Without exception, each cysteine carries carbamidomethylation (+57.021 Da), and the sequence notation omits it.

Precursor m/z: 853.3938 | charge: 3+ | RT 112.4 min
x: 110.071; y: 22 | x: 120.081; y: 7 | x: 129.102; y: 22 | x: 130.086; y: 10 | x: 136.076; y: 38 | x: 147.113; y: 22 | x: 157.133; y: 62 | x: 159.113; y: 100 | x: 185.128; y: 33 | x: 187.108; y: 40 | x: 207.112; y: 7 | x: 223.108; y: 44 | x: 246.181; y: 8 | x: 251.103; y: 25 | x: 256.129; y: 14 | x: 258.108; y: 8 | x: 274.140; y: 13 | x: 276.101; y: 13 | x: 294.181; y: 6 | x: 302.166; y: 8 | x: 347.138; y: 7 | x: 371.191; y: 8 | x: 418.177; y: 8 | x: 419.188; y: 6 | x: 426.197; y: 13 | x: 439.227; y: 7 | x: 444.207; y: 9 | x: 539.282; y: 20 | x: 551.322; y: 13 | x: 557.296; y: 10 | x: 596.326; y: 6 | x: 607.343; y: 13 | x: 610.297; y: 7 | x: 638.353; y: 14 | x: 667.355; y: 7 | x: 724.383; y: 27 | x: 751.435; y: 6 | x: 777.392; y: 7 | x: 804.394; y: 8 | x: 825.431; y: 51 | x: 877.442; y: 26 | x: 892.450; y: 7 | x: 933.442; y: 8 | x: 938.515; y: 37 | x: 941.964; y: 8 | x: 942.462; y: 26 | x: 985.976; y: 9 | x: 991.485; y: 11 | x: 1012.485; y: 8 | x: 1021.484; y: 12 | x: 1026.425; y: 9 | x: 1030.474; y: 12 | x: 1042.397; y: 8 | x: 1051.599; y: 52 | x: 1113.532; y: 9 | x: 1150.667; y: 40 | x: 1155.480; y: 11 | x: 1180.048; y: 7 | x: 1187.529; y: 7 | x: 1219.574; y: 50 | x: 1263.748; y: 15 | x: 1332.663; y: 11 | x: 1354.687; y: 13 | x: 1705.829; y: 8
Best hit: ALENDADCSHLLPMNPNDGSLFK
Confidence: strong, 90%
Elemental formula: C108H168N30O38S2
Calculated mass: 2557.1577 Da
Explained intensity: 27%
Bond coverage: 8 of 22
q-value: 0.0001
Precursor neutral mass: 2557.160 Da
Order taken from the database: A1-L2, E3-L11, P13-M14, P16-D18, G19-L21
Fragment ions:
- imm H, 110.07
- imm F, 120.08
- y1-H2O, 129.10
- y1-NH3, 130.09
- y1, 147.11
- a2, 157.13
- b2, 185.13
- y2, 294.18
- y8(2+), 439.23
- y5, 551.32
- y11(2+), 610.30
- y8, 877.44
- y9, 991.49
- y21(2+), 1187.53
- y11, 1219.57
- y12, 1332.66

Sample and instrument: The sample material stems from Mus musculus. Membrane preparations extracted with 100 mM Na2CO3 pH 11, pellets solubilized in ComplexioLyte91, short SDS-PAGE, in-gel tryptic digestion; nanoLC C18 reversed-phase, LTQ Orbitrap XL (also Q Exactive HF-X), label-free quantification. Conditions of this sample: genotype: wild type; material: intestine; extract: integral membrane fraction (carbonate-extracted); time: adult. Peptides were produced with trypsin as the protease.